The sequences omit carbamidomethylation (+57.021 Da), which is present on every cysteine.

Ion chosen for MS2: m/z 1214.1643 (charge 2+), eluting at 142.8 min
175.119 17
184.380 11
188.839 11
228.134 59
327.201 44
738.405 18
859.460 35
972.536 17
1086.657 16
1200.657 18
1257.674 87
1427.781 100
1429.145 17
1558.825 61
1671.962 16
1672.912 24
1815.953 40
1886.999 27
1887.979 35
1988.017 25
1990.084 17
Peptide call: VQVLTAGSLMGLGDIISQQLVER
Match confidence: near certain
PTMs: none
Molecular formula: C105H183N29O34S
Calculated monoisotopic mass: 2426.3203 Da
Error: -2.6 ppm
Cleavages seen: 12 of 22
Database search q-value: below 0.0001
Source protein: Mitochondrial inner membrane protein Mpv17 (MPV17, P39210)
Residues: 18-40
Protein's organism: Homo sapiens
Neutral mass: 2426.314 Da
Order not fixed by the main ion series: V1-Q2, G7-L9, G11-L12, D14-I15, S17-E22
Assigned peaks: 1427.78 y13, 1257.67 y11, 1558.83 y14, 228.13 b2, 327.20 b3, 1815.95 y17, 859.46 y7, 1887.00 y18, 1988.02 y19, 1200.66 y10, 738.41 b8-H2O, 175.12 y1, 972.54 y8

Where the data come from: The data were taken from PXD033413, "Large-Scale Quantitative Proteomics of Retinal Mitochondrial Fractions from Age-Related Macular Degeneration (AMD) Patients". The specimen is from Homo sapiens. Sample details: material: retinal pigment epithelium, organelle-enriched fraction; clinical group: no AMD (Minnesota Grading System stage 1). The protease used was trypsin. Measurements were performed with Orbitrap Fusion Lumos as the instrument.